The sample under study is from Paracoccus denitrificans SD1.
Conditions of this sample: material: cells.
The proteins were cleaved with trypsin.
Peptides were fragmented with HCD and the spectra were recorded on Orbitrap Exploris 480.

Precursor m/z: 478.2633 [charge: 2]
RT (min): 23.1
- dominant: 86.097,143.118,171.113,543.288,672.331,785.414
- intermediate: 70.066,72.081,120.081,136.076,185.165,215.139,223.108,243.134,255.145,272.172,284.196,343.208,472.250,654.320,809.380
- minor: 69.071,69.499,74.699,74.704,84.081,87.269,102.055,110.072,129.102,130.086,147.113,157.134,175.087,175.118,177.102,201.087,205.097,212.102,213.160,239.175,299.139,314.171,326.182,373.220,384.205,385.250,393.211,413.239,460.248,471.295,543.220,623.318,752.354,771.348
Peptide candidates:
1) AVIEAEAPR: confident
Modifications: none; Formula: C41H70N12O14; Error: -1.5 ppm; Share of listed intensity explained: 85%; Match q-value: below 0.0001; Measured neutral mass: 954.512 Da; Order not fixed by the main ion series: A1-V2
Peaks accounted for: immonium P at 70.07 | immonium V at 72.08 | immonium L/I at 86.10 | immonium E at 102.06 | a(2) at 143.12 | b(2) at 171.11 | y(1) at 175.12 | internal-VI-CO at 185.17 | internal-EA at 201.09 | internal-VI at 213.16 | internal-IE-CO at 215.14 | internal-IE at 243.13 | y(2)-NH3 at 255.15 | y(2) at 272.17 | b(3) at 284.20 | internal-IEA at 314.17 | y(3)-NH3 at 326.18 | y(3) at 343.21 | y(7)-H2O++ at 384.21 | y(7)++ at 393.21 | b(4) at 413.24 | y(4) at 472.25 | y(5) at 543.29 | y(6)-H2O at 654.32 | y(6) at 672.33 | y(7) at 785.41
Looks chimeric with: FGEYSPTR [z=2] - b(2) at 205.10 | y(3) at 373.22 | y(4) at 460.25 | y(5) at 623.32 | y(6) at 752.35 | y(7) at 809.38